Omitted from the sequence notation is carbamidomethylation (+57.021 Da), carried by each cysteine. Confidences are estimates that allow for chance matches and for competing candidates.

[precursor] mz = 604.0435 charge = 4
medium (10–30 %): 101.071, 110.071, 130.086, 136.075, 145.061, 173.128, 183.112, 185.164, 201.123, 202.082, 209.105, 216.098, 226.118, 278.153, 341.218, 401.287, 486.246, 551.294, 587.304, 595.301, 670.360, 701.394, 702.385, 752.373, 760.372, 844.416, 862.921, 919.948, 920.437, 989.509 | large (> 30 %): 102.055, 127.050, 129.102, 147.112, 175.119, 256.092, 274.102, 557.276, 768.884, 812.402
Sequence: GSEVTTNTSPQQGHGYVLASSHR (99%)
Modified residues: none; Calculated monoisotopic mass: 2412.1418 Da; Precursor error: +1.3 ppm; Precursor neutral mass: 2412.145 Da; Order not fixed by the main ion series: G1-S2, V4-T6, P10-H14, G15-V17, S20-H22
Matched peaks: imm Q (101.07), imm E (102.06), imm H (110.07), b2-H2O+ (127.05), imm Y (136.08), b2+ (145.06), VT-CO internal (173.13), y1+ (175.12), VT-H2O internal (183.11), VT internal (201.12), TN internal (216.10), PQ internal (226.12), b3-H2O+ (256.09), b3+ (274.10), y4+ (486.25), y5+ (557.28), y6+ (670.36), y14-NH3++ (760.37), y14++ (768.88), y15++ (812.40), y16++ (862.92), y17++ (919.95), b18-NH3++ (920.44), y9+ (989.51)

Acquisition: Organism(s): Homo sapiens. Ions fragmented via HCD.